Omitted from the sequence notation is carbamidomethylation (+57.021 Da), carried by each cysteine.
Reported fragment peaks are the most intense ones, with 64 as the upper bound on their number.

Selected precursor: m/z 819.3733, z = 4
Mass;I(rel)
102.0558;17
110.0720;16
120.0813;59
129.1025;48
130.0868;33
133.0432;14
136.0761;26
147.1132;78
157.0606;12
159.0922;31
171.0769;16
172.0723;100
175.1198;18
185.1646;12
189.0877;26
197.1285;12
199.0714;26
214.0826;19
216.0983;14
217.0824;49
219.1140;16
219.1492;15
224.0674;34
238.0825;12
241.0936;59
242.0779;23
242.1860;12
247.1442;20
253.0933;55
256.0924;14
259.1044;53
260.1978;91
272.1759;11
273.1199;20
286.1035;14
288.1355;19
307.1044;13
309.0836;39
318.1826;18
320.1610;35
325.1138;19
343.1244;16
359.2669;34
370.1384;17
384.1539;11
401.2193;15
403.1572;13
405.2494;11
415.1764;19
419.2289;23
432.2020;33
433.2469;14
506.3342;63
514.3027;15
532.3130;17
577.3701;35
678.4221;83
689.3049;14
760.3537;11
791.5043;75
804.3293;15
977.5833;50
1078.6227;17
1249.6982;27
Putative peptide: TDSVNDLVACIGISDHPVDFDSLDQEPCR [weak, 60%]
Peak annotations: [(102.0558, "immonium E"), (110.0720, "immonium H"), (120.0813, "immonium F"), (133.0432, "immonium C(cam)"), (175.1198, "y(1)"), (189.0877, "a(2)"), (199.0714, "b(2)-H2O"), (217.0824, "b(2)"), (286.1035, "b(3)-H2O"), (415.1764, "y(3)-NH3"), (432.2020, "y(3)"), (689.3049, "y(5)"), (804.3293, "y(6)")]
Looks chimeric with: GNSEGNTWLTAFVLK (2+, m/z 818.92): y(1) 147.1132, b(2) 172.0723, b(3) 259.1044, y(2) 260.1978, y(3) 359.2669, y(4) 506.3342, y(5) 577.3701, y(6) 678.4221, y(7) 791.5043, y(8) 977.5833, y(11) 1249.6982

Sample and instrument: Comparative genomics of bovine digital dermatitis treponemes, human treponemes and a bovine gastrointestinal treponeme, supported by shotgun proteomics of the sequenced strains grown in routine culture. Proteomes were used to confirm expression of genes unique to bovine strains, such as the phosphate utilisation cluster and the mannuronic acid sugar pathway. Recorded for this sample: material: cell pellet. Cleavage enzyme: trypsin. Measured on Q Exactive.